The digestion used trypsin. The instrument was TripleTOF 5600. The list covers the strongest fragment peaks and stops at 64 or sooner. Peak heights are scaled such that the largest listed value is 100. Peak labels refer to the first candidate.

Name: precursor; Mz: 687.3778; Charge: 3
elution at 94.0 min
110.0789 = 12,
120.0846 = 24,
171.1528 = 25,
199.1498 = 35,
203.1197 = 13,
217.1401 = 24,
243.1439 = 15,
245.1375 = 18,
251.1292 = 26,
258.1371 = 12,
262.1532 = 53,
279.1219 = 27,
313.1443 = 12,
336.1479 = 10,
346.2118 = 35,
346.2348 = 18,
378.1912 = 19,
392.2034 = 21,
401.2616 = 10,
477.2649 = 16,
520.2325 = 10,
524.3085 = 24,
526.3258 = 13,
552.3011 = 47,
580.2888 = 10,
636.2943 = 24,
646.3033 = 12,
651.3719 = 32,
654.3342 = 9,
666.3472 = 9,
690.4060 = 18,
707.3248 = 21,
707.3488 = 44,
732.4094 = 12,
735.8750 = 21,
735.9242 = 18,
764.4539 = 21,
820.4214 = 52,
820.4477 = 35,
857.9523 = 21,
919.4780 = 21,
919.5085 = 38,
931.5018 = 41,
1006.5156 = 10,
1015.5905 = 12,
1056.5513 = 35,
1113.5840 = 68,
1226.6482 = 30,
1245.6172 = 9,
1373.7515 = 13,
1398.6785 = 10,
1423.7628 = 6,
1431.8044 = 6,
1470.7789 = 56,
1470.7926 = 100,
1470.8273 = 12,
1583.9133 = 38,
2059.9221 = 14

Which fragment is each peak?
- y2, 262.1532
- y6, 636.2943
- y7, 707.3248
- y8, 820.4214
- y9, 919.4780
- y10, 1056.5513
- y11, 1113.5840
- y12, 1226.6482
- y14, 1470.7789
- y14^2, 735.8750
- y16^2, 857.9523
- y17^2, 931.5018
- b3, 346.2118
- b14-H2O^2, 732.4094
- int FMI, 392.2034

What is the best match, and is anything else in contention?
VVFMIPFLGHVIAGTTDSR [almost certain, 99%]

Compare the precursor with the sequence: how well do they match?
Calculation gives m/z 687.3714, hence an error of +9.3 ppm.

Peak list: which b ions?
b3.

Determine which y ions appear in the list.
y2, y6, y7, y8, y9, y10, y11, y12, y14, y16 and y17.

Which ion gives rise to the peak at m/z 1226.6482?
What appears at m/z 1226.6482 is y12, namely the last 12 residues (LGHVIAGTTDSR), charge 1+.